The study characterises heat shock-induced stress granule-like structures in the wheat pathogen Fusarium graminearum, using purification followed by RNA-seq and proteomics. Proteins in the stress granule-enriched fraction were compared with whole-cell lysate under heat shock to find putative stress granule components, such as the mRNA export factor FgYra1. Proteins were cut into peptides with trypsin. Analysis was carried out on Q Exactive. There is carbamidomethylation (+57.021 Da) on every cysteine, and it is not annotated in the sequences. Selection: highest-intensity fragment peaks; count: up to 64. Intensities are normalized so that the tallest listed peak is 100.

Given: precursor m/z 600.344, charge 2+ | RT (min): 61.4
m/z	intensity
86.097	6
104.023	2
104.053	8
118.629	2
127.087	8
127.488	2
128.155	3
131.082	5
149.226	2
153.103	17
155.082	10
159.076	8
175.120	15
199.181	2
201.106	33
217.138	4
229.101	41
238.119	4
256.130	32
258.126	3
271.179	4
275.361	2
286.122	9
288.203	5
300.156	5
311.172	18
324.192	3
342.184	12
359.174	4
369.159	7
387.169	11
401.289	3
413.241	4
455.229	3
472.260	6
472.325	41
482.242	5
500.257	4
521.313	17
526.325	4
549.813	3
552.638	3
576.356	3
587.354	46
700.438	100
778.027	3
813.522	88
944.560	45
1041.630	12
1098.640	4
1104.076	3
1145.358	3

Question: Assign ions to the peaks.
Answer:
- y1 +R, 175.120
- y2 +I, 288.203
- y3 +L, 401.289
- y4 +A, 472.325
- y5 +D, 587.354
- y6 +L, 700.438
- y7 +I, 813.522
- y8 +M, 944.560
- y9 +P, 1041.630
- y9^2, 521.313
- y10 +G, 1098.640
- b2 +TG, 159.076
- b3 +P, 256.130
- b4 +M, 387.169
- b5 +I, 500.257
- y2-NH3, 271.179
- b3-H2O, 238.119
- b4-H2O, 369.159
- b5-H2O, 482.242
- a2, 131.082
- a4, 359.174
- a5, 472.260
- int. GP-CO, 127.087
- int. GP, 155.082
- int. PM-CO, 201.106
- int. PM, 229.101
- int. GPM, 286.122
- int. LDA, 300.156
- int. PMI, 342.184
- int. ILDA, 413.241
- imm(L/I), 86.097
- imm(M), 104.053

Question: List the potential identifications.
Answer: TGPMILDALIR (secure)

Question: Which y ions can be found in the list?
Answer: y1, y2, y3, y4, y5, y6, y7, y8, y9 and y10.

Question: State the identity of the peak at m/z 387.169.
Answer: m/z 387.169 is identified as b4, representing the first 4 residues (TGPM), charge 1+.

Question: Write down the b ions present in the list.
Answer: b2, b3, b4 and b5.

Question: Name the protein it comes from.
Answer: Succinate dehydrogenase [ubiquinone] iron-sulfur subunit, mitochondrial (SdhB, T1QD46, Gibberella zeae), residues 73 to 83.